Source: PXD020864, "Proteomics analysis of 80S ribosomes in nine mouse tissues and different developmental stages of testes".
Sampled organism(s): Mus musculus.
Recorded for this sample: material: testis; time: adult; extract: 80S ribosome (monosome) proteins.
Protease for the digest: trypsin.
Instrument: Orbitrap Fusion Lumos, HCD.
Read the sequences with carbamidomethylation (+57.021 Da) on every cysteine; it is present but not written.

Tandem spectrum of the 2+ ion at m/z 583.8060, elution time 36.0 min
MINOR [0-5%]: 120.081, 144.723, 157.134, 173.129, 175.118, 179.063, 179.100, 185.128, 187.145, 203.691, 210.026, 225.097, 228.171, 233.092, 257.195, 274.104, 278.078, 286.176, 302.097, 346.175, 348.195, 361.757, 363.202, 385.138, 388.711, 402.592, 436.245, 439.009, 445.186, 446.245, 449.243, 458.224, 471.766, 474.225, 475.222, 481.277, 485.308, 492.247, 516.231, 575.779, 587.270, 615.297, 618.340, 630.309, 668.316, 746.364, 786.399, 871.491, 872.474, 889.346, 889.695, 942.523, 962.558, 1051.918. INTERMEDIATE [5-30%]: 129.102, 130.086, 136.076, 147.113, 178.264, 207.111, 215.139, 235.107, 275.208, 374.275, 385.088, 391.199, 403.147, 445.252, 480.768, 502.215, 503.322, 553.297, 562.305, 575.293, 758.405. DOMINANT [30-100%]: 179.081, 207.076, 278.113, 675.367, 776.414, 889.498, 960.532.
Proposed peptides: {"(carb)-YALTGDEVKK": "80%", "other": "20%"}
Observed mass: 1165.597 Da
Peak annotations: 129.102 (y1-H2O); 130.086 (y1-NH3); 136.076 (imm. Y); 147.113 (y1); 157.134 (internal AL-CO); 179.081 (a1); 185.128 (internal AL); 187.145 (internal LT-CO); 207.076 (b1); 215.139 (internal LT); 228.171 (internal VK); 257.195 (y2-H2O); 274.104 (internal TGD); 275.208 (y2); 278.113 (b2); 286.176 (internal ALT); 302.097 (internal GDE); 363.202 (a3); 374.275 (y3); 388.711 (y7²⁺); 391.199 (b3); 403.147 (internal TGDE); 436.245 (y8-H2O²⁺); 445.252 (y8²⁺); 471.766 (y9-H2O²⁺); 480.768 (y9²⁺); 485.308 (y4-H2O); 492.247 (b4); 503.322 (y4); 575.293 (precursor-NH3²⁺); 618.340 (y5); 675.367 (y6); 758.405 (y7-H2O); 776.414 (y7); 871.491 (y8-H2O); 872.474 (y8-NH3); 889.498 (y8); 942.523 (y9-H2O); 960.532 (y9)